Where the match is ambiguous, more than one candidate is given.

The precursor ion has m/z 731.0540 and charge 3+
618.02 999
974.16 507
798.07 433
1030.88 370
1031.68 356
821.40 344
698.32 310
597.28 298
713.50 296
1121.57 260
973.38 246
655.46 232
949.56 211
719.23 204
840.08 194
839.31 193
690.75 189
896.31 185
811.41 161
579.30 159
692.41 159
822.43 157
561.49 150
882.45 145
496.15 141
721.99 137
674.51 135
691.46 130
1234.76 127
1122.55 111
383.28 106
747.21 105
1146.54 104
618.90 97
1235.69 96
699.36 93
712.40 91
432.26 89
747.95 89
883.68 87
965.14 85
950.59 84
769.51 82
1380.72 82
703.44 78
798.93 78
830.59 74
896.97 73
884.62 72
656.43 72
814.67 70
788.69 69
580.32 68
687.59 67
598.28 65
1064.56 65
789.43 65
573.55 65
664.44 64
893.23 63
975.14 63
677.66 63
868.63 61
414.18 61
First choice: MLGSPVDSVLFYAITTLHNL
Probability correct: 99%
Runners-up: none close
Mass error: +0.3 ppm
Cleavages seen: 9 of 19
Source protein: Catenin beta-1 (CTNNB1, P35222)
Residues: 243-262
Cleavage: one end was not made by the enzyme
Order taken from the database: M1-L2, G3-F11, N19-L20
What each peak is:
618.02 999 = n/a
974.16 507 = y18^2
798.07 433 = b15^2
1030.88 370 = y19^2 or b19^2
1031.68 356 = n/a
821.40 344 = n/a
698.32 310 = y6
597.28 298 = y5
713.50 296 = n/a
1121.57 260 = n/a
973.38 246 = b18^2
655.46 232 = b12^2
949.56 211 = n/a
719.23 204 = n/a
840.08 194 = n/a
839.31 193 = n/a
690.75 189 = b13^2
896.31 185 = n/a
811.41 161 = y7
579.30 159 = y5-H2O
692.41 159 = n/a
822.43 157 = n/a
561.49 150 = n/a
882.45 145 = y8
496.15 141 = y4
721.99 137 = n/a
674.51 135 = n/a
691.46 130 = n/a
1234.76 127 = n/a
1122.55 111 = n/a
383.28 106 = y3
747.21 105 = b14^2
1146.54 104 = b11
618.90 97 = n/a
1235.69 96 = n/a
699.36 93 = y6 13C
712.40 91 = n/a
432.26 89 = n/a
747.95 89 = n/a
883.68 87 = n/a
965.14 85 = n/a
950.59 84 = n/a
769.51 82 = n/a
1380.72 82 = b13
703.44 78 = n/a
798.93 78 = n/a
830.59 74 = n/a
896.97 73 = n/a
884.62 72 = n/a
656.43 72 = n/a
814.67 70 = n/a
788.69 69 = n/a
580.32 68 = n/a
687.59 67 = n/a
598.28 65 = y5 13C
1064.56 65 = n/a
789.43 65 = n/a
573.55 65 = n/a
664.44 64 = n/a
893.23 63 = n/a
975.14 63 = n/a
677.66 63 = n/a
868.63 61 = n/a
414.18 61 = n/a

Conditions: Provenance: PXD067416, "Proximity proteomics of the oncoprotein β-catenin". Material from Homo sapiens was analysed. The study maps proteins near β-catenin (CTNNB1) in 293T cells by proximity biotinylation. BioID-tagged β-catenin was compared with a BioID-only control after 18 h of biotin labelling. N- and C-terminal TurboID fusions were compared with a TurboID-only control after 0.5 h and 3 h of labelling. Transfected 293T cells were labelled with biotin, lysed in RIPA buffer, and biotinylated proteins were captured on streptavidin beads and digested on-bead with trypsin. Peptides were run on nano-LC C18 (60 min) with Orbitrap Velos Pro data-dependent CID. Experimental condition: strain: HEK293T; material: cells, streptavidin pull-down of biotinylated proteins; genotype: BioID-CTNNB1 fusion, transient; treatment: biotin; dose: 50 µM biotin; time: 18 h biotin labelling; medium: DMEM with 10% fetal bovine serum. Proteolysis: trypsin. Fragmentation: CID; instrument: LTQ Orbitrap Velos. Fragments were measured at unit resolution, so match them within 0.5 m/z.